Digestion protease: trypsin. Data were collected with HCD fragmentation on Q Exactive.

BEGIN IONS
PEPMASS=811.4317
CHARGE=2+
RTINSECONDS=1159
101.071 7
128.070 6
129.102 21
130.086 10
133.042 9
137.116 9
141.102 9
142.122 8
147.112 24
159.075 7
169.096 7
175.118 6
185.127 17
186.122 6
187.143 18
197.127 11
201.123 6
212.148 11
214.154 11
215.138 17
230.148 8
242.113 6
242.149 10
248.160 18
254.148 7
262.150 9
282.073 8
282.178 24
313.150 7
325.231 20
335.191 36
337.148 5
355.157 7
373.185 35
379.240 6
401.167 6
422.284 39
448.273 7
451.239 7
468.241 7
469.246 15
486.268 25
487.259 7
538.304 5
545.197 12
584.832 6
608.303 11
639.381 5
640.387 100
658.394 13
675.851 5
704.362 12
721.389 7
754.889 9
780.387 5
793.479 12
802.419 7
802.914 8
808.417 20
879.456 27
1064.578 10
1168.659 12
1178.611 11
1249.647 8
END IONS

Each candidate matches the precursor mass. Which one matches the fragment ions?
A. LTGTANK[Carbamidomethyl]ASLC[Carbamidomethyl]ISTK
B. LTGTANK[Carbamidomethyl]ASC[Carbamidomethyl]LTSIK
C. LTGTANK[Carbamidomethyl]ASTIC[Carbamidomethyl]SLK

Answer: A
b and y ions matched: 16 for A, 13 for B and 12 for C.

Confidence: probable
Annotated peaks: [(129.102, "y1-H2O+"), (130.086, "y1-NH3+"), (133.042, "Imm-C(cam)"), (147.112, "y1+"), (187.143, "a2+"), (197.127, "b2-H2O+"), (215.138, "b2+"), (230.148, "y2-H2O+"), (248.160, "y2+"), (254.148, "b3-H2O+"), (335.191, "y3+"), (448.273, "y4+"), (451.239, "b9++"), (608.303, "y5+"), (675.851, "y12++"), (704.362, "y13++"), (721.389, "y6+"), (754.889, "y14++"), (802.419, "precursor-H2O++"), (802.914, "precursor-NH3++"), (808.417, "y7+"), (879.456, "y8+"), (1064.578, "y9+"), (1178.611, "y10+"), (1249.647, "y11+")]